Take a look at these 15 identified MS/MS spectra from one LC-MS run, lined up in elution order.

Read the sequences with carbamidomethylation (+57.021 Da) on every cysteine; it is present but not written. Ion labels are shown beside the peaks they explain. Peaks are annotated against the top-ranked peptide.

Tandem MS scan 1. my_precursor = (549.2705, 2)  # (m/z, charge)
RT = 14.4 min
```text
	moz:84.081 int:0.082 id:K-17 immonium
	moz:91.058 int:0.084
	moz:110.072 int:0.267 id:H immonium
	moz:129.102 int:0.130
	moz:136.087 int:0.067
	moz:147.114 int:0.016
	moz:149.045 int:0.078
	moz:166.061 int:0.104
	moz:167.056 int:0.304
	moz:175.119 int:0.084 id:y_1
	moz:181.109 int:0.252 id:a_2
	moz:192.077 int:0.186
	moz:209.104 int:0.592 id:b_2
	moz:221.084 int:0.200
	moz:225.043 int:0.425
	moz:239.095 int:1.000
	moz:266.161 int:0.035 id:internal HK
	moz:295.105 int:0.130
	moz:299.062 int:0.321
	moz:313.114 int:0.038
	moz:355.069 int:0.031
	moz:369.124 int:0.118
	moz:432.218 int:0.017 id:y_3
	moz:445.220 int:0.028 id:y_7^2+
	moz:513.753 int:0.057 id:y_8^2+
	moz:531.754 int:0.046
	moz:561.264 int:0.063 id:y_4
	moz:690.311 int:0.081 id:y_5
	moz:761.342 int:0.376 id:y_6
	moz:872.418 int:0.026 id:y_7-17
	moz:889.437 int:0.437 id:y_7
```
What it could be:
1. AHKAEEQER (99%)

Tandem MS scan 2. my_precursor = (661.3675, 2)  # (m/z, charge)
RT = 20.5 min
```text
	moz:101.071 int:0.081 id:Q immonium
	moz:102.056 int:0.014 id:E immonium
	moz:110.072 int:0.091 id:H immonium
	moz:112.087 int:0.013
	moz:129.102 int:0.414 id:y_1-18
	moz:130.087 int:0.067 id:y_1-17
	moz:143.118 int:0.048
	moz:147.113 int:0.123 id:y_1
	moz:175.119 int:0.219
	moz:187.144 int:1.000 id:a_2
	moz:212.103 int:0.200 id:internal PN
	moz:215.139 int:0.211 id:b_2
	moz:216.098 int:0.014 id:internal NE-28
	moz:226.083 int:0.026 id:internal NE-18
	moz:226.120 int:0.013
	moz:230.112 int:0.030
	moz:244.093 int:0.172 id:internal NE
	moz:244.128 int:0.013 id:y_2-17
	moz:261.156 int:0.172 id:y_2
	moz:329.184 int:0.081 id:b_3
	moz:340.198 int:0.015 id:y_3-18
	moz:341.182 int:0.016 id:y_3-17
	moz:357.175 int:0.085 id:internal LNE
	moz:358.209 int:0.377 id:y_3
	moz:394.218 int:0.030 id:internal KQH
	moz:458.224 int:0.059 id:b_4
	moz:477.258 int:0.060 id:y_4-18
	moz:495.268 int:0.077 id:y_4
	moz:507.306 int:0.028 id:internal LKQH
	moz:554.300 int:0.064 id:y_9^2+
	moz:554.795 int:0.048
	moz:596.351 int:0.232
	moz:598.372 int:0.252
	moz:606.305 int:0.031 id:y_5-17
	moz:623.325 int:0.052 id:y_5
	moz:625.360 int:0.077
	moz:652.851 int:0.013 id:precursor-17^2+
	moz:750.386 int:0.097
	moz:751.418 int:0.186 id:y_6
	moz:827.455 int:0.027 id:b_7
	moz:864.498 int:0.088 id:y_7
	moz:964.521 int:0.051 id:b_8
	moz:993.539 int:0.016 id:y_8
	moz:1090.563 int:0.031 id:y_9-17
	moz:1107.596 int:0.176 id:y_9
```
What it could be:
1. TLNELKQHPNK (99%)

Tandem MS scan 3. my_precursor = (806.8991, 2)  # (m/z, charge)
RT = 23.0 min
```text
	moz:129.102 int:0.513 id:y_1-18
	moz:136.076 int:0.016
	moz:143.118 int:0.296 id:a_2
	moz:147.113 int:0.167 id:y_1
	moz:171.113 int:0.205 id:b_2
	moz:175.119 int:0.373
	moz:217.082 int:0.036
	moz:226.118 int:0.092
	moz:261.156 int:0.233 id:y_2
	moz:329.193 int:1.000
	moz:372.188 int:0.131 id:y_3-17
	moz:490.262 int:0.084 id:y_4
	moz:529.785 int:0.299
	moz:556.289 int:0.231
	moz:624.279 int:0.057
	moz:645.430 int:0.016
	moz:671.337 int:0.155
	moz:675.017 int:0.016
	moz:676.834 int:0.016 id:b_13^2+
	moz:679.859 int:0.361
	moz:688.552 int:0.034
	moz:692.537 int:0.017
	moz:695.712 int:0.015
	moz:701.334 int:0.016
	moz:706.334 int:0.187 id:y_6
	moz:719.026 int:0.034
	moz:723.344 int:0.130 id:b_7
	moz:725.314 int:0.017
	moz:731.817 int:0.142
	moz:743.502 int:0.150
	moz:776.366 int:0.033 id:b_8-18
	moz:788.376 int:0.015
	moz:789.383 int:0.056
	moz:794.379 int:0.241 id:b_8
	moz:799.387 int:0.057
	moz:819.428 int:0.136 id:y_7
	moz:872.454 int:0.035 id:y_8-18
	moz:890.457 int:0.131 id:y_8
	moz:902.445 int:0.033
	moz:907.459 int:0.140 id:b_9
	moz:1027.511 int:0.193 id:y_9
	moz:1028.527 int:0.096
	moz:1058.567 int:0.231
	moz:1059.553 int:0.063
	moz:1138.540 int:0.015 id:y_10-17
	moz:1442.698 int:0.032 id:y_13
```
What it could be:
1. AVTDAQHAISETQNK (99%)

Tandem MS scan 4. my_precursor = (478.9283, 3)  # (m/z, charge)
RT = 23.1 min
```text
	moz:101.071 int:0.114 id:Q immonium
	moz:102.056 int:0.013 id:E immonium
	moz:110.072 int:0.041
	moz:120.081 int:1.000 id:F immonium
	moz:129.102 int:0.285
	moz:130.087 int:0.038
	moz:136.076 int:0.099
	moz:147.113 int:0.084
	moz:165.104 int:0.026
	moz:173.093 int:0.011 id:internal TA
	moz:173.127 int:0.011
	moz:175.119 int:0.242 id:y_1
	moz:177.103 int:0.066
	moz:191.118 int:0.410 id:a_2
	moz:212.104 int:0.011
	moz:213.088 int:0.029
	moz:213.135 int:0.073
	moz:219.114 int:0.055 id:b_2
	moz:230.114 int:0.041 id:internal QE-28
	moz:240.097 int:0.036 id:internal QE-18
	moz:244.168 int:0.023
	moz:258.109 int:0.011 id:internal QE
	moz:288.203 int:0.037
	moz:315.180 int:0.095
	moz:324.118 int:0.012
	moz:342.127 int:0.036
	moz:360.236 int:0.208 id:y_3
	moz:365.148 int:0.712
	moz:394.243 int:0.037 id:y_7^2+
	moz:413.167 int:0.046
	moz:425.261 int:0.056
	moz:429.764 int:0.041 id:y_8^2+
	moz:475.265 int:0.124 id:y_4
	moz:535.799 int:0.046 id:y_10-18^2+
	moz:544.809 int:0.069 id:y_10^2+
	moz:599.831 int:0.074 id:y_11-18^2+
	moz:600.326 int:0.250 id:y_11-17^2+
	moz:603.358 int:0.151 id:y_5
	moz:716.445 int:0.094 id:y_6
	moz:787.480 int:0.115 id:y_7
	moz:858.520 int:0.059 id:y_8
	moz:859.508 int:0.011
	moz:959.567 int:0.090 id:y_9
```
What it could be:
1. AFQETAALKDGKR (99%)

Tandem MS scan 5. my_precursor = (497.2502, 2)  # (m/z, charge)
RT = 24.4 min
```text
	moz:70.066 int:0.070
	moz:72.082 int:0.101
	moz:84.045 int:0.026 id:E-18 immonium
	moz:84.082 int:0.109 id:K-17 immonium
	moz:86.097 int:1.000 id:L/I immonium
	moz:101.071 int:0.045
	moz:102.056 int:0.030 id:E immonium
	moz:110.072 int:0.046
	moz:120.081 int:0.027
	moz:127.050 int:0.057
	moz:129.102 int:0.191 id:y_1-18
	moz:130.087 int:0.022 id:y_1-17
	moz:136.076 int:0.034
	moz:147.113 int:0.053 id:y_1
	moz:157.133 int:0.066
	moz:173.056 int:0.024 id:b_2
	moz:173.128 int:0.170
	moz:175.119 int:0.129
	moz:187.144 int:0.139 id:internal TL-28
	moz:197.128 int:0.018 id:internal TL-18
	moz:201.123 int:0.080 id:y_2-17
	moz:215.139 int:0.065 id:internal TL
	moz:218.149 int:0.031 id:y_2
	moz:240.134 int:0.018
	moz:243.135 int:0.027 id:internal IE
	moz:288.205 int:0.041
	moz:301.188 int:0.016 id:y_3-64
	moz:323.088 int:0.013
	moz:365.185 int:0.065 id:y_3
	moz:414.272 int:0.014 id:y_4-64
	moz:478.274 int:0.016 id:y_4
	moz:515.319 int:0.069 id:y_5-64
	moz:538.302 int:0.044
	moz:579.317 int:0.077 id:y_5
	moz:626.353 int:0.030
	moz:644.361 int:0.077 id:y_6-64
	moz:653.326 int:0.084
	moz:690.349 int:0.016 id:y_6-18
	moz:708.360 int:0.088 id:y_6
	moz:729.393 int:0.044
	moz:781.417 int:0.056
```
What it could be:
1. GDIETLM[+15.9949]AK (99%)

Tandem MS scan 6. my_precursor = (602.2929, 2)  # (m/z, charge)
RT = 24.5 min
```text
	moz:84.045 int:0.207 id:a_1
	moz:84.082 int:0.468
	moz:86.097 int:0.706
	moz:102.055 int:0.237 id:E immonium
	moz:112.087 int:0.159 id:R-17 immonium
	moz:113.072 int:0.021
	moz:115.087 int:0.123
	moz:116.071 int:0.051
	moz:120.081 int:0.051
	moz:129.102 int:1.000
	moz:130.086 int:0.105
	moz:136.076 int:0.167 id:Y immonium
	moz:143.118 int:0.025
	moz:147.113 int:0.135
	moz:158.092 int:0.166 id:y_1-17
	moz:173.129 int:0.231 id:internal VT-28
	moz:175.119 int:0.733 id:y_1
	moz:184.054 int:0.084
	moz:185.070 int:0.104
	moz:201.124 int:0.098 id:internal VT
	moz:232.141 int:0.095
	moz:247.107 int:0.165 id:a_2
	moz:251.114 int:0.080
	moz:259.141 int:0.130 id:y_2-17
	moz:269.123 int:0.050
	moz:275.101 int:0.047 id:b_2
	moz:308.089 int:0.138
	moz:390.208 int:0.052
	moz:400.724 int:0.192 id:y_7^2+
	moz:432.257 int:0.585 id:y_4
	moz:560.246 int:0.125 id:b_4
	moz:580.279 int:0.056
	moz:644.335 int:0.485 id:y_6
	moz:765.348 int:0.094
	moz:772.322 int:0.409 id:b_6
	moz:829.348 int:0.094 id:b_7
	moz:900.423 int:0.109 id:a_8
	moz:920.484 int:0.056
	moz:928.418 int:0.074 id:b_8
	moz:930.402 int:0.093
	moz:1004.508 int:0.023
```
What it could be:
1. [-17.0265]-QYERPDGVTR (99%)

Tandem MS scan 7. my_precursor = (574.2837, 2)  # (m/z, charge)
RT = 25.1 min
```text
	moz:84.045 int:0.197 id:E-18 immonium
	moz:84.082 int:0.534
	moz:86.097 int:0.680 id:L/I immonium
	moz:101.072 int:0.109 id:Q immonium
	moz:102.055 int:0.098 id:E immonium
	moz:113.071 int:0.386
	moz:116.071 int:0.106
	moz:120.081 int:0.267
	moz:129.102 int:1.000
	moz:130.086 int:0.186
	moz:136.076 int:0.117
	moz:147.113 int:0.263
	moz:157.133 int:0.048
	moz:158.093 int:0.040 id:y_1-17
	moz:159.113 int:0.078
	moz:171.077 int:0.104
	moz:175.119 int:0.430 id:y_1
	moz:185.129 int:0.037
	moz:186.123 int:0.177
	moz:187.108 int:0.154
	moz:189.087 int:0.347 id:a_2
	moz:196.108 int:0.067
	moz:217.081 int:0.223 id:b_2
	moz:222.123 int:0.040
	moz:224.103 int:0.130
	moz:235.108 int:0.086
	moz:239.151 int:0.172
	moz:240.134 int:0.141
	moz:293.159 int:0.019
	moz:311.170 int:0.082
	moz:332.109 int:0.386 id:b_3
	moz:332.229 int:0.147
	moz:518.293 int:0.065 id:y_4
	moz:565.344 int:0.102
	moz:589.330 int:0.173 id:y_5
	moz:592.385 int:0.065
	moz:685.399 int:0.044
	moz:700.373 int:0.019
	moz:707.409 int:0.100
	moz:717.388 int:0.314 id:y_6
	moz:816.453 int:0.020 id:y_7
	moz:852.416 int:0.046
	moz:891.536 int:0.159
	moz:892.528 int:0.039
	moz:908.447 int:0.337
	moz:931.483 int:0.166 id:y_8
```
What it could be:
1. SEDVQATLER (99%)

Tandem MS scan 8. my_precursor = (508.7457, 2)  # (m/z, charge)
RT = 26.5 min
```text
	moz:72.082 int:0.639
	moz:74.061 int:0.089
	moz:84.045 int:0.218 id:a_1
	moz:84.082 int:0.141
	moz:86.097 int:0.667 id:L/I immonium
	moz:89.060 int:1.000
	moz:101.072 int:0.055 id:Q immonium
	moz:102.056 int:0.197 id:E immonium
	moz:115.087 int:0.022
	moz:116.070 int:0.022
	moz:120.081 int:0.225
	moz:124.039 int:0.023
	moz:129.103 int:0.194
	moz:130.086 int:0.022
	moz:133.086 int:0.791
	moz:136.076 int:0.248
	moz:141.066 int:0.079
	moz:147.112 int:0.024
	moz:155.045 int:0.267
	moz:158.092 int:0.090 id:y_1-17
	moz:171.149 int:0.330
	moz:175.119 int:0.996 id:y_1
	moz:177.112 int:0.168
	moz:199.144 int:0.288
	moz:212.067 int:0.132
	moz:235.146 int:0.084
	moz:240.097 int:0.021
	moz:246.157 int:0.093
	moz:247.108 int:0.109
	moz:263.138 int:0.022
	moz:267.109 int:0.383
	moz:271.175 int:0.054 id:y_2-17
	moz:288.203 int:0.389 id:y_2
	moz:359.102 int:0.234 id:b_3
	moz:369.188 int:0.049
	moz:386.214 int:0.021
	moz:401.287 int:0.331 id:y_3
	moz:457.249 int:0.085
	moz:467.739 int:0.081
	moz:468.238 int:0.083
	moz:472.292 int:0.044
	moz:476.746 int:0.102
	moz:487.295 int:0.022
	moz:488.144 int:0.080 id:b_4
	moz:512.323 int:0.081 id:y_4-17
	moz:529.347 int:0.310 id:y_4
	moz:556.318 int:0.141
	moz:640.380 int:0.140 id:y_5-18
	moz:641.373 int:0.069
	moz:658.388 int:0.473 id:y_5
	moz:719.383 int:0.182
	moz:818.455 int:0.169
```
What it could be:
1. [-17.0265]-QCSEQLLR (99%)

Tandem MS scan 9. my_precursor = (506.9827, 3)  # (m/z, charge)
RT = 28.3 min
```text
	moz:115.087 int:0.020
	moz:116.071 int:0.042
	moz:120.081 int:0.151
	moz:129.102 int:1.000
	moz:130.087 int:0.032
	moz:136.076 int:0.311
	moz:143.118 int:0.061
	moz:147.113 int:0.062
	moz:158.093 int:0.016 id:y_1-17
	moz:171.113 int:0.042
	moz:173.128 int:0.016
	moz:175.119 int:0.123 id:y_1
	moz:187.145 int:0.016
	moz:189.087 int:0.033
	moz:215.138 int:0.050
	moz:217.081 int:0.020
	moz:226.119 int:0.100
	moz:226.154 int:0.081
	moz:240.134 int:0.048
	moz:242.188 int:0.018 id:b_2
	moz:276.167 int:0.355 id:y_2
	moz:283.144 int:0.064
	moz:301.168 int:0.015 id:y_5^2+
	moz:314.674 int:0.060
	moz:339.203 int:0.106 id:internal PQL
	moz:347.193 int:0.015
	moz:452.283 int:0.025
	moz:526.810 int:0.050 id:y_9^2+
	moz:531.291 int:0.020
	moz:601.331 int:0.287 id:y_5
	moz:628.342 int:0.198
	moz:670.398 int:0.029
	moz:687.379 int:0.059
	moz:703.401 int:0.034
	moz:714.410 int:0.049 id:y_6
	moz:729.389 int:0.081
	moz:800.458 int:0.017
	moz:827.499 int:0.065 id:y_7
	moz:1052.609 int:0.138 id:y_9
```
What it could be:
1. LKPKPQLLPLDTR (99%)

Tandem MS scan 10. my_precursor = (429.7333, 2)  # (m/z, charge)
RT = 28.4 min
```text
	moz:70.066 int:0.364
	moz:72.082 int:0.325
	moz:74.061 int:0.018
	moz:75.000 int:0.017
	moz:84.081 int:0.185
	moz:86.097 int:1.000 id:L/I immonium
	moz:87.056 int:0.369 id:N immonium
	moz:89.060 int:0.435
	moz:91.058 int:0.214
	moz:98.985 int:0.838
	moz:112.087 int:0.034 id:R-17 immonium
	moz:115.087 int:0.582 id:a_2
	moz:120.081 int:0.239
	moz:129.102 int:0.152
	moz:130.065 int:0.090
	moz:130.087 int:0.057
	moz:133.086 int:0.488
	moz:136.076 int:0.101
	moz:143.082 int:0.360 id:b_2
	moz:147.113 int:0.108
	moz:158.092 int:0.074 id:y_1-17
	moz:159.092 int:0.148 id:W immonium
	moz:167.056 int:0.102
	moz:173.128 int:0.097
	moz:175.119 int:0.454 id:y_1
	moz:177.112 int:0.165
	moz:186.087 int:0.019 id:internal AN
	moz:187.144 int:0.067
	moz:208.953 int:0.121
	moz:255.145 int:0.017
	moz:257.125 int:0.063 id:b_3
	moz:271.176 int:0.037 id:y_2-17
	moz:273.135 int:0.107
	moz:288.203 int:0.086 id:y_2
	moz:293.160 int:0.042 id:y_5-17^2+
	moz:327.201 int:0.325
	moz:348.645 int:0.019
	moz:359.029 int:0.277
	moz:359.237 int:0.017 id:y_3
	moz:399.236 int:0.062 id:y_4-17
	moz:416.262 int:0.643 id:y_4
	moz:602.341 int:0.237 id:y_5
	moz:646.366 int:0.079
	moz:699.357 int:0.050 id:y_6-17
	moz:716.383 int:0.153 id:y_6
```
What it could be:
1. AANWGALR (99%)

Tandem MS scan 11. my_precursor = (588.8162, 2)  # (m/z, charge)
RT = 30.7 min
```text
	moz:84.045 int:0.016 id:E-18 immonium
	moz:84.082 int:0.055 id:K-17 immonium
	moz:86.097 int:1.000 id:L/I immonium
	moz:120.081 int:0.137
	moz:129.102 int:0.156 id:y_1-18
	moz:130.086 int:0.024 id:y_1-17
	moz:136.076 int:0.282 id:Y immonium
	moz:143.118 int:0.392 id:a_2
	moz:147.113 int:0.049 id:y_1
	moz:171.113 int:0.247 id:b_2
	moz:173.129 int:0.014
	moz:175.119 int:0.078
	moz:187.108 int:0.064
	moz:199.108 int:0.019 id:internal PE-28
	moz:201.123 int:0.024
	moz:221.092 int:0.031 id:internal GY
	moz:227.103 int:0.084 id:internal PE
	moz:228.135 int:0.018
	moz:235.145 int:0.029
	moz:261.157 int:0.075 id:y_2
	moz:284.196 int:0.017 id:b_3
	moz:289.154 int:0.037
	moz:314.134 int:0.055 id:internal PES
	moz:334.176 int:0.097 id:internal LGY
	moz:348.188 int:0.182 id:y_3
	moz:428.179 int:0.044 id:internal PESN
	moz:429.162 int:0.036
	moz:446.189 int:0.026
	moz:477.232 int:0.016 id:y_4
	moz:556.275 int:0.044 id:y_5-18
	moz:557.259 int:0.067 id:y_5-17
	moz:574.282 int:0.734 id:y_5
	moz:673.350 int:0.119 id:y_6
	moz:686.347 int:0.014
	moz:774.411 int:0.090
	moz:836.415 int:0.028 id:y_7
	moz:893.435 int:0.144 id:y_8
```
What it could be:
1. GLLGYVPESNK (99%)

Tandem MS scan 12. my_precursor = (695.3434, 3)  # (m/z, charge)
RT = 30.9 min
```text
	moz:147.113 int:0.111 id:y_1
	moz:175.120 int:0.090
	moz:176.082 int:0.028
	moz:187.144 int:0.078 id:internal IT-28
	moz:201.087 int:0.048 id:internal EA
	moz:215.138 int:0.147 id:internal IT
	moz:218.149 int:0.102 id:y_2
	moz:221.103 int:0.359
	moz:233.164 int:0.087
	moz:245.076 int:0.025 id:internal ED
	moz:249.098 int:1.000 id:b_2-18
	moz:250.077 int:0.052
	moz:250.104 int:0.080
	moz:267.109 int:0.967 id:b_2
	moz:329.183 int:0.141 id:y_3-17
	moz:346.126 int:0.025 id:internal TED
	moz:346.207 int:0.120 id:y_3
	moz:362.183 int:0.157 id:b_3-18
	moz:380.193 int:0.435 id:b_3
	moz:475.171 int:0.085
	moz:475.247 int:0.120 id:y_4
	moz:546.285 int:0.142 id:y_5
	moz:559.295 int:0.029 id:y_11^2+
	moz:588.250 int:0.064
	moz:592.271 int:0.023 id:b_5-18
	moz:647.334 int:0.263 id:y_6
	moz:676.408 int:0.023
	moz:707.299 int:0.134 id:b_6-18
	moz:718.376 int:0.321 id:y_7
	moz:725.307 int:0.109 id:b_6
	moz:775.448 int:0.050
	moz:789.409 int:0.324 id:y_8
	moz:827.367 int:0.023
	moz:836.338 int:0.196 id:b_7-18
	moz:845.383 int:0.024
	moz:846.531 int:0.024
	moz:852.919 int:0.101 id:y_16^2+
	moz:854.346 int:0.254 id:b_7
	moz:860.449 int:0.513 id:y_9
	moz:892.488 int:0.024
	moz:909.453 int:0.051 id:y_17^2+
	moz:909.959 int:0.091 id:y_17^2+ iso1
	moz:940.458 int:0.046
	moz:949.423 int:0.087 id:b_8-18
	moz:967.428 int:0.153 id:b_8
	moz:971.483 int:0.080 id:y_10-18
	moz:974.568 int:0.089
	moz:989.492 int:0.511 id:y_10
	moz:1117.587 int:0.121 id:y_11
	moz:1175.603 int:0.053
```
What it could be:
1. EHITEDELKEAAATAEQAK (99%)

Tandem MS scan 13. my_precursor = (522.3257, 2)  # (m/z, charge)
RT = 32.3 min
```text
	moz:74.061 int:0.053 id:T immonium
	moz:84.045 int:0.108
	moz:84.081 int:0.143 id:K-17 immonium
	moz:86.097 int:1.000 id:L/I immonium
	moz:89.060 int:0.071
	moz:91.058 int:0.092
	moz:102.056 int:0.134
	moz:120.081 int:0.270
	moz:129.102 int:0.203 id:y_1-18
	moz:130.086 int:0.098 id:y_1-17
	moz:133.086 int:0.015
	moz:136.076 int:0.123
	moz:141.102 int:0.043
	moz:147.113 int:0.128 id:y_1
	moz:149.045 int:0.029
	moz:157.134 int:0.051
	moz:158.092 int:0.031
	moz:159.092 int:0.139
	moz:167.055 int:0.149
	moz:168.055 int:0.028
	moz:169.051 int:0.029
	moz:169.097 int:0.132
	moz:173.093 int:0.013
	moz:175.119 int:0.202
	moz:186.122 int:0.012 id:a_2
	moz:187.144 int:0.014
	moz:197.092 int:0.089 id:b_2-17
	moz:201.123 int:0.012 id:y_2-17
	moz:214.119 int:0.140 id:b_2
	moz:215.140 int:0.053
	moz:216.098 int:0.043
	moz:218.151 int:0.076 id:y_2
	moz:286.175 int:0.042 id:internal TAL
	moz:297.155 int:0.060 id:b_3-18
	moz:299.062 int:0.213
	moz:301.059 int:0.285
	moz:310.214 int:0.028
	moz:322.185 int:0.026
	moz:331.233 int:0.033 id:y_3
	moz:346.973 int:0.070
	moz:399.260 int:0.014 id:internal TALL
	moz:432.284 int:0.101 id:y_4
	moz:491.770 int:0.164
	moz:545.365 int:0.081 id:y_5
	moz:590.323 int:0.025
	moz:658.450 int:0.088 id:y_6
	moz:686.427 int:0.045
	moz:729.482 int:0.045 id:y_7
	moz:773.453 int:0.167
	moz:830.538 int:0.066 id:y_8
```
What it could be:
1. VNTALLTLAK (99%)

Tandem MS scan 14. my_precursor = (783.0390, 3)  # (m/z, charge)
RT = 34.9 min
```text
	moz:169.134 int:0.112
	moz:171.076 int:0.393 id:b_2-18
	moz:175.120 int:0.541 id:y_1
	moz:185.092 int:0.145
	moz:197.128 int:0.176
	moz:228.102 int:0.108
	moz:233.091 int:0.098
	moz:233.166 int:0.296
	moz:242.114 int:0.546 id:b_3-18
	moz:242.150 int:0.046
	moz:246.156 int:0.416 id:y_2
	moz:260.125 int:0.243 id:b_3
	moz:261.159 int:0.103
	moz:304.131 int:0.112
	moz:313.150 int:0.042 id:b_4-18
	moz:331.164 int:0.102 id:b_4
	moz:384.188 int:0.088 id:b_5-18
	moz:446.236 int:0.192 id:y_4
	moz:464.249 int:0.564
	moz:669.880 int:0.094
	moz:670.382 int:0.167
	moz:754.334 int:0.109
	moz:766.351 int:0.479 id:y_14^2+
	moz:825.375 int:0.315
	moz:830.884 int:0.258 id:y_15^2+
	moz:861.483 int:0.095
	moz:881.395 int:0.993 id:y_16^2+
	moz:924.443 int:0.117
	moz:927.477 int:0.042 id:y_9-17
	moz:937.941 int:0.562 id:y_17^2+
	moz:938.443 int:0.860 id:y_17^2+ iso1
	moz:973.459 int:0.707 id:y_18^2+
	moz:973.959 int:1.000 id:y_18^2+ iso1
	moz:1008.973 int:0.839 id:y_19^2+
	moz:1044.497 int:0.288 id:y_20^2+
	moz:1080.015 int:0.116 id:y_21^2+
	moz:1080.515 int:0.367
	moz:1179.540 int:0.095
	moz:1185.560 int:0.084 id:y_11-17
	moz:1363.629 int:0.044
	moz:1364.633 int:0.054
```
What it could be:
1. TSAAAALTEAEEEERAAAEAEAR (99%)

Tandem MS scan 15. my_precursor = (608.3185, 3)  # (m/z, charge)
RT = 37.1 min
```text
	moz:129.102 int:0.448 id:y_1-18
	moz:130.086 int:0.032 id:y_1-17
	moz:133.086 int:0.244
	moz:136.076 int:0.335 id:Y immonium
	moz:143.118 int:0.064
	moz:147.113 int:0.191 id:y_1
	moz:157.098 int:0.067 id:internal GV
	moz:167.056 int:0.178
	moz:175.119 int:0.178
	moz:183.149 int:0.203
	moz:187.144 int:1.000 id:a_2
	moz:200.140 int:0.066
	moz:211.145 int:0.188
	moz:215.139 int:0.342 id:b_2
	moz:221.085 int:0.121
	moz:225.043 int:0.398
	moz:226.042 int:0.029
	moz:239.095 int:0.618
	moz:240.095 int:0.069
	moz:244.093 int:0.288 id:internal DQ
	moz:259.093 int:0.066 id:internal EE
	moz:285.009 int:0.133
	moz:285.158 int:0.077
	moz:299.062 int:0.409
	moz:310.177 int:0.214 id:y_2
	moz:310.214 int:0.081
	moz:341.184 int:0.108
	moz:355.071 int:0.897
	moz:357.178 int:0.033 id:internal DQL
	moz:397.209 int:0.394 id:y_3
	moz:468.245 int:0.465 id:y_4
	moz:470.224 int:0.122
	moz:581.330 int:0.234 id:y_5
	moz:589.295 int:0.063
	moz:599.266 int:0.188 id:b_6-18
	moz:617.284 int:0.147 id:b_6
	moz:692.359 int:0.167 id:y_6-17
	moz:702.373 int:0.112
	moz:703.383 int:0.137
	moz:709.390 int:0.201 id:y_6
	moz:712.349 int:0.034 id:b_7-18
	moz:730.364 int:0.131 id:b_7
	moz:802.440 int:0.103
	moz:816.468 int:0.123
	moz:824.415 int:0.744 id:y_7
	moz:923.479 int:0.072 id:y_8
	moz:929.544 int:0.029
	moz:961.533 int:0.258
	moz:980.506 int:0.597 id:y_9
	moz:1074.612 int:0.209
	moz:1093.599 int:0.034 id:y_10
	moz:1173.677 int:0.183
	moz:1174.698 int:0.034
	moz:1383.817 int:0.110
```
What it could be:
1. TLEESGILGVDQLASYK (99%)

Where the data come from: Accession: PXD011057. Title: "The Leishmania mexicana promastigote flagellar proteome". Species sampled: Leishmania mexicana MHOM/GT/2001/U1103. Conditions of this sample: run type: fraction series; time: promastigote stage; material: deflagellated cell bodies; extract: detergent-soluble (1% octylglucoside supernatant); fraction: gel slice 3. The proteins had been digested by trypsin. These spectra were measured on Q Exactive.